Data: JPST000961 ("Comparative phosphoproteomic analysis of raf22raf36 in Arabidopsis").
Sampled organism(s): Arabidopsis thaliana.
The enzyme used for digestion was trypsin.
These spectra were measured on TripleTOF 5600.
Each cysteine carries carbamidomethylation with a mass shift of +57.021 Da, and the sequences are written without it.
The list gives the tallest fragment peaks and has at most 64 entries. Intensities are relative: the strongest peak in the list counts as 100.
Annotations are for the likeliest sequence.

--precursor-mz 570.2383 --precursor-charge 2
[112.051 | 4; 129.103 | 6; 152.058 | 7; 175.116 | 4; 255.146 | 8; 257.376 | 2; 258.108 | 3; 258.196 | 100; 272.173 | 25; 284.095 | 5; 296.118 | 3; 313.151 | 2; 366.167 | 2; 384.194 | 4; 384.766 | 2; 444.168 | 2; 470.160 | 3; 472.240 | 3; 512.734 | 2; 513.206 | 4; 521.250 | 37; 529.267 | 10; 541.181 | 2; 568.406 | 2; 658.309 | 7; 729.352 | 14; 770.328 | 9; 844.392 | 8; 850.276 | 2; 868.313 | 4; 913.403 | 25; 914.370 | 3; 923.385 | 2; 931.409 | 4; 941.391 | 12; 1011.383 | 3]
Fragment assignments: 175.116 y1 +R; 272.173 y2 +P; 529.267 y5 +GAE; 658.309 y6 +E; 729.352 y7 +A; 844.392 y8 +D; 1011.383 y9 +S[Phospho]; 868.313 b8; 255.146 y2-NH3; 913.403 y9-H3PO4; 313.151 b3-H3PO4; 384.194 b4-H3PO4; 770.328 b8-H3PO4; 521.250 precursor-H3PO4^2; 258.108 internal AEG
Hits:
* KS[Phospho]DAEGAEPR: confident
Elemental formula: C42H71N14O21P
Error: -3.1 ppm
Explained intensity: 49%
Bonds covered: 7 of 9
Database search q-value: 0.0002